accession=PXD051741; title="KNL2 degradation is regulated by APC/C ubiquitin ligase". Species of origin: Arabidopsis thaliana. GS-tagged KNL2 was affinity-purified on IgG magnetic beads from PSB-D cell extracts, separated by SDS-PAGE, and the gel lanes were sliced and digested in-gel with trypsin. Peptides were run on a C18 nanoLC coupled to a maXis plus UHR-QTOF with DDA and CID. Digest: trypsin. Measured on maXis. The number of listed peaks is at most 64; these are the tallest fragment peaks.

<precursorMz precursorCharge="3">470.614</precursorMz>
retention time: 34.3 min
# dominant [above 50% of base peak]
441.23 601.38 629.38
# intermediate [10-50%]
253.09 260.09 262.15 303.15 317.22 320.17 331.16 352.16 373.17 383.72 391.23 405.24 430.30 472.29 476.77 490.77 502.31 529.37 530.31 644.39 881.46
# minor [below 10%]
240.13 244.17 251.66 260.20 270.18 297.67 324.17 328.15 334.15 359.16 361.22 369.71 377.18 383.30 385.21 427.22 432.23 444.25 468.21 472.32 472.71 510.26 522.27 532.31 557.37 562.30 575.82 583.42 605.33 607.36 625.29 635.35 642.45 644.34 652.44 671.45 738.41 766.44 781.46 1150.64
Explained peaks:
253.09  internal HD
260.20  y2
303.15  b2-NH3
317.22  y3
320.17  b2
352.16  internal VHD
383.72  b6 2+
385.21  internal DVLG
391.23  y7 2+
430.30  y4
432.23  b7-H2O 2+
441.23  b7 2+
490.77  b8 2+
502.31  a4
529.37  y5
530.31  b4
562.30  internal PLVHD
575.82  b10 2+
601.38  a5
629.38  b5
644.39  y6
766.44  b6
781.46  y7
881.46  b7
1150.64  b10
Interpretation: YRPLVHDVLGLK, near certain
Mods: none
Monoisotopic mass: 1408.8191 Da
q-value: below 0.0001
Residues whose order the peaks leave open: Y1-R2, P3-L4, L11-K12